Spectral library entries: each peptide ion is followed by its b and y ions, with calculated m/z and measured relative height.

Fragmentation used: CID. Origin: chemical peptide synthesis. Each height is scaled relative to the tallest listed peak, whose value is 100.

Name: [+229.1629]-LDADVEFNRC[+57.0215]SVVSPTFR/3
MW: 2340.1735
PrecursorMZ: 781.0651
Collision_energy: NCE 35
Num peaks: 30
343.254 4 b1
458.281 16 b2
520.288 4 y4
529.318 2 b3
604.814 2 y10²⁺
607.320 9 y5
644.345 52 b4
645.338 19 b9²⁺
661.835 3 y11²⁺
706.388 15 y6
725.353 4 b10²⁺
735.370 35 y12²⁺
743.414 9 b5
768.869 4 b11²⁺
799.891 3 y13²⁺
805.457 4 y7
818.404 8 b12²⁺
849.425 100 y14²⁺
867.938 15 b13²⁺
872.456 18 b6
892.489 5 y8
906.939 2 y15²⁺
911.454 12 b14²⁺
942.457 28 y16²⁺
999.971 7 y17²⁺
1010.504 7 b16²⁺
1019.525 4 b7
1052.519 8 y9
1084.038 12 b17²⁺
1133.568 2 b8

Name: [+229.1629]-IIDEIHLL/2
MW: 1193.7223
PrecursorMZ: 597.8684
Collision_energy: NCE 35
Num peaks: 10
245.186 1 y2
382.245 4 y3
475.779 100 b6²⁺
495.329 5 y4
532.321 56 b7²⁺
571.365 10 b3
624.372 3 y5
700.408 14 b4
813.492 36 b5
950.551 4 b6

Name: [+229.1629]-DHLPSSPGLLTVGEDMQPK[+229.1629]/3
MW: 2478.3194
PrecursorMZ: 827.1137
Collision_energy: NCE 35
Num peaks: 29
376.276 5 y1
473.328 41 y2
482.256 2 b2
510.769 3 b8²⁺
567.311 9 b9²⁺
595.340 7 b3
601.387 6 y3
623.853 12 b10²⁺
674.377 5 b11²⁺
723.911 6 b12²⁺
732.428 7 y4
752.422 9 b13²⁺
807.442 3 y13²⁺
816.943 6 b14²⁺
847.455 6 y5
866.457 4 b6
874.457 19 b15²⁺
939.977 17 b16²⁺
943.001 4 y16²⁺
976.497 4 y6
1004.006 100 b17²⁺
1033.519 21 y7
1052.533 1 b18²⁺
1132.587 4 y8
1133.615 3 b9
1233.635 3 y9
1246.699 2 b10
1347.747 1 b11
1446.815 1 b12

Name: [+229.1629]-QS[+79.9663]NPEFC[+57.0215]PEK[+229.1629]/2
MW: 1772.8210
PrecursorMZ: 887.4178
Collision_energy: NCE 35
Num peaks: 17
358.229 23 b1
376.276 27 y1
505.318 4 y2
525.227 6 b2
602.371 58 y3
625.308 2 y8²⁺
639.270 14 b3
762.402 33 y4
865.365 21 b5
909.470 26 y5
1012.434 15 b6
1038.513 4 y6
1135.566 100 y7
1172.464 15 b7
1249.608 53 y8
1398.560 10 b9
1416.607 5 y9

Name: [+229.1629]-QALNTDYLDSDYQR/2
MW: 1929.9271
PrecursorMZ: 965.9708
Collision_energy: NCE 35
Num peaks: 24
358.229 19 b1
429.266 19 b2
466.241 62 y3
542.350 17 b3
581.268 3 y4
656.393 16 b4
668.300 100 y5
757.441 9 b5
783.327 10 y6
872.468 88 b6
896.411 7 y7
1035.531 13 b7
1059.474 73 y8
1148.615 13 b8
1174.501 8 y9
1263.642 86 b9
1275.549 10 y10
1350.674 3 b10
1389.592 16 y11
1465.701 43 b11
1502.676 11 y12
1573.713 19 y13
1628.764 4 b12
1756.823 7 b13

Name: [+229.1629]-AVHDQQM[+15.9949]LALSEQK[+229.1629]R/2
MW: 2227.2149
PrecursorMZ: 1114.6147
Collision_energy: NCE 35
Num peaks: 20
400.276 14 b2
537.335 7 b3
652.362 100 b4
660.435 21 y3
780.420 14 b5
789.478 14 y4
876.510 29 y5
914.980 14 y13²⁺
964.515 7 y14²⁺
989.594 14 y6
1027.559 21 b14²⁺
1055.514 14 b7
1060.631 64 y7
1168.598 7 b8
1173.715 14 y8
1239.635 7 b9
1352.719 7 b10
1568.794 7 b12
1576.868 43 y11
1691.895 7 y12

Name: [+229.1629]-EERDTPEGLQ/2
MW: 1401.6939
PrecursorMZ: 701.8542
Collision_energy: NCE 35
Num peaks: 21
260.160 3 y2
317.182 4 y3
359.213 17 b1
430.719 6 b5²⁺
446.225 3 y4
458.230 2 y8²⁺
479.246 6 b6²⁺
488.255 15 b2
522.751 3 y9²⁺
543.277 99 y5
572.278 60 b8²⁺
628.820 100 b9²⁺
644.325 69 y6
759.383 85 b4
860.431 16 b5
915.453 11 y8
957.484 1 b6
1044.496 16 y9
1086.526 6 b7
1143.548 8 b8
1256.632 16 b9

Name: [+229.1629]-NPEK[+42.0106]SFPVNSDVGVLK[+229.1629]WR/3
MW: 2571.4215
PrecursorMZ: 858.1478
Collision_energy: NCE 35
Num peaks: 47
344.213 26 b1
359.732 2 y3²⁺
361.198 3 y2
370.711 1 b4²⁺
414.227 2 b5²⁺
416.274 2 y4²⁺
441.266 2 b2
465.808 2 y5²⁺
494.319 6 y6²⁺
536.287 2 b7²⁺
543.853 100 y7²⁺
570.308 12 b3
585.821 2 b8²⁺
601.366 4 y8²⁺
644.882 3 y9²⁺
686.359 2 b10²⁺
701.904 6 y10²⁺
718.456 6 y3
740.414 14 b4
743.872 6 b11²⁺
751.438 3 y11²⁺
793.407 3 b12²⁺
799.964 47 y12²⁺
821.917 3 b13²⁺
827.446 33 b5
831.540 20 y4
871.452 1 b14²⁺
873.499 9 y13²⁺
917.015 4 y14²⁺
927.994 2 b15²⁺
930.609 9 y5
974.514 29 b6
987.630 19 y6
1002.067 6 y15²⁺
1071.567 2 b7
1086.698 14 y7
1106.623 16 b16²⁺
1115.115 6 y17²⁺
1170.636 5 b8
1199.662 16 b17²⁺
1201.725 15 y8
1284.679 1 b9
1288.757 5 y9
1402.800 6 y10
1486.738 8 b11
1501.869 1 y11
1598.922 6 y12

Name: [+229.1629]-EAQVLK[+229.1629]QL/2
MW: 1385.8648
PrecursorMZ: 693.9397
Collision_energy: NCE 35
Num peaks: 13
359.213 22 b1
430.250 12 b2
558.308 25 b3
564.363 43 b6²⁺
617.418 25 y3
628.392 100 b7²⁺
657.377 28 b4
730.502 27 y4
770.461 18 b5
829.571 17 y5
957.629 12 y6
1028.667 28 y7
1127.719 2 b6

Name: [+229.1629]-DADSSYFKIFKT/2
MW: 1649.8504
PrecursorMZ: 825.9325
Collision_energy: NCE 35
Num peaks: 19
345.197 19 b1
416.234 10 b2
531.261 100 b3
618.293 10 b4
636.408 20 y5
653.838 3 y11²⁺
702.356 2 b10²⁺
705.325 8 b5
766.403 31 b11²⁺
783.476 19 y6
868.389 12 b6
946.540 12 y7
1015.457 14 b7
1033.572 14 y8
1120.604 83 y9
1235.631 8 y10
1256.636 2 b9
1306.668 12 y11
1403.704 2 b10

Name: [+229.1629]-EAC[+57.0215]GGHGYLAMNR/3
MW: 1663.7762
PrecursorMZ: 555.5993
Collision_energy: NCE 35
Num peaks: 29
175.119 3 y1
289.162 2 y2
359.213 5 b1
384.197 1 y6²⁺
412.708 2 y7²⁺
420.202 14 y3
421.195 77 b6²⁺
430.250 4 b2
449.706 100 b7²⁺
481.237 24 y8²⁺
491.239 41 y4
509.748 5 y9²⁺
531.237 59 b8²⁺
538.259 14 y10²⁺
587.779 23 b9²⁺
590.281 8 b3
604.324 49 y5
618.274 3 y11²⁺
623.298 27 b10²⁺
647.302 12 b4
653.793 4 y12²⁺
688.818 10 b11²⁺
704.323 68 b5
745.840 10 b12²⁺
767.387 34 y6
824.408 82 y7
841.382 2 b6
898.404 1 b7
961.467 2 y8

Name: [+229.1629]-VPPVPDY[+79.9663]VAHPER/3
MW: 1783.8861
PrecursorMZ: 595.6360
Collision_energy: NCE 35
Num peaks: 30
175.119 3 y1
269.640 3 y4²⁺
304.162 1 y2
305.159 2 y5²⁺
329.239 42 b1
354.693 2 y6²⁺
401.214 35 y3
426.291 5 b2
476.208 11 y7²⁺
523.344 3 b3
533.721 9 y8²⁺
538.273 19 y4
582.248 100 y9²⁺
609.310 11 y5
622.413 89 b4
631.782 3 y10²⁺
680.308 5 y11²⁺
692.847 22 b10²⁺
708.379 8 y6
719.465 2 b5
728.835 33 y12²⁺
741.373 7 b11²⁺
805.895 14 b12²⁺
834.492 4 b6
951.408 3 y7
1066.435 4 y8
1077.522 2 b7
1163.488 16 y9
1176.590 1 b8
1247.627 5 b9

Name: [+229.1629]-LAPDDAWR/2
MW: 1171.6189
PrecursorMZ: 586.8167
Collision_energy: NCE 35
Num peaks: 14
175.119 4 y1
343.254 26 b1
361.198 3 y2
414.291 34 b2
415.693 10 y7²⁺
432.235 100 y3
547.262 66 y4
626.371 65 b4
662.289 1 y5
741.398 91 b5
759.342 20 y6
812.435 25 b6
830.379 20 y7
998.514 10 b7

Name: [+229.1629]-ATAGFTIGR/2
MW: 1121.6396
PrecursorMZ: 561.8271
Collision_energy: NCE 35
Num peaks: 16
175.119 15 y1
232.140 4 y2
301.207 39 b1
345.224 8 y3
402.255 25 b2
446.272 15 y4
473.292 23 b3
530.314 56 b4
593.341 7 y5
650.362 37 y6
677.382 53 b5
721.399 36 y7
778.430 100 b6
822.447 90 y8
891.514 41 b7
948.535 49 b8